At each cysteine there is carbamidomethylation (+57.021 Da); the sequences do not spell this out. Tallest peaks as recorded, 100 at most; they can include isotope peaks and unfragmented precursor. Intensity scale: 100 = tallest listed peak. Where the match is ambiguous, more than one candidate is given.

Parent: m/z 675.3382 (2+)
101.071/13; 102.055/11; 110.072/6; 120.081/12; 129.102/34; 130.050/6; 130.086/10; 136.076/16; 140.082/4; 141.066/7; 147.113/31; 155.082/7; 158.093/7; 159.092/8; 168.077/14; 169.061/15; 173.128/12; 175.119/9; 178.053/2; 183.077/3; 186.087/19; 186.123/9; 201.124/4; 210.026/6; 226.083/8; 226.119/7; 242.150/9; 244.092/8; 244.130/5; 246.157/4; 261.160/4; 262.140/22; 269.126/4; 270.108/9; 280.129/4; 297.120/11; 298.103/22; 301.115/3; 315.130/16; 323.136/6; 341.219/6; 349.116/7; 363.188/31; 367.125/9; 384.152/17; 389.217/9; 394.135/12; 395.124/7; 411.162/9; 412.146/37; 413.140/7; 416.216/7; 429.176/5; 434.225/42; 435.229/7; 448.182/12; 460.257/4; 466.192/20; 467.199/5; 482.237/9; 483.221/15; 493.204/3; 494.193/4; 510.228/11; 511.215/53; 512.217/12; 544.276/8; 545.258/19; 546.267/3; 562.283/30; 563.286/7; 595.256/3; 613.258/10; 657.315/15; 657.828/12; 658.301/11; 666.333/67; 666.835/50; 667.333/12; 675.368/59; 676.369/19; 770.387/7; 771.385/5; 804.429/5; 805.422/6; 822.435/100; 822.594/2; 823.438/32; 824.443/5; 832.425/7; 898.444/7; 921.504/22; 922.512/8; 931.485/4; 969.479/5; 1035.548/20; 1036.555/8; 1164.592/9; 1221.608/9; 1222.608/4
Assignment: QGENVFLQATDK
Estimated confidence: high, 99%
PTMs: none | Precursor error: -0.3 ppm | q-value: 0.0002 | Protein: Adiponectin A (ADIA, A0A3B0IPC1) | Protein positions: 219-230 | Measured neutral mass: 1348.662 Da
Assigned peaks:
| m/z | ion |
|---|---|
| 147.113 | y1+ |
| 262.140 | y2+ |
| 363.188 | y3+ |
| 434.225 | y4+ |
| 562.283 | y5+ |
| 822.435 | y7+ |
| 921.504 | y8+ |
| 1035.548 | y9+ |
| 1164.592 | y10+ |
| 1221.608 | y11+ |
| 186.087 | b2+ |
| 315.130 | b3+ |
| 429.176 | b4+ |
| 129.102 | y1-H2O+ |
| 130.086 | y1-NH3+ |
| 244.130 | y2-H2O+ |
| 416.216 | y4-H2O+ |
| 544.276 | y5-H2O+ |
| 545.258 | y5-NH3+ |
| 804.429 | y7-H2O+ |
| 168.077 | b2-H2O+ |
| 169.061 | b2-NH3+ |
| 297.120 | b3-H2O+ |
| 298.103 | b3-NH3+ |
| 411.162 | b4-H2O+ |
| 412.146 | b4-NH3+ |
| 510.228 | b5-H2O+ |
| 511.215 | b5-NH3+ |
| 770.387 | b7-H2O+ |
| 898.444 | b8-H2O+ |
| 969.479 | b9-H2O+ |
| 101.071 | a1+ |
| 158.093 | a2+ |
| 666.333 | p-H2O++ |
| 226.083 | EN-H2O internal |
| 242.150 | LQ internal |
| 244.092 | EN internal |
| 261.160 | FL internal |
| 301.115 | GEN internal |
| 389.217 | FLQ internal |
| 460.257 | FLQA internal |
| 102.055 | Imm-E |
| 120.081 | Imm-F |
| 435.229 | y4+ iso1 |
| 512.217 | b5-NH3+ iso1 |
| 563.286 | y5+ iso1 |
| 666.835 | p-H2O++ iso1 |
| 667.333 | p-H2O++ iso2 |
| 771.385 | b7-H2O+ iso1 |
| 823.438 | y7+ iso1 |
| 824.443 | y7+ iso2 |
| 922.512 | y8+ iso1 |
| 1036.555 | y9+ iso1 |
| 1222.608 | y11+ iso1 |

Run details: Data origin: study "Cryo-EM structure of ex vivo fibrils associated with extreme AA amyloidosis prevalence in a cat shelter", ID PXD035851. Species sampled: Felis catus. Sample conditions: strain: domestic short hair; material: kidney; health: AA amyloidosis with renal failure; setting: animal shelter. Digestion: trypsin. Note that the data were acquired on Q Exactive with HCD fragmentation.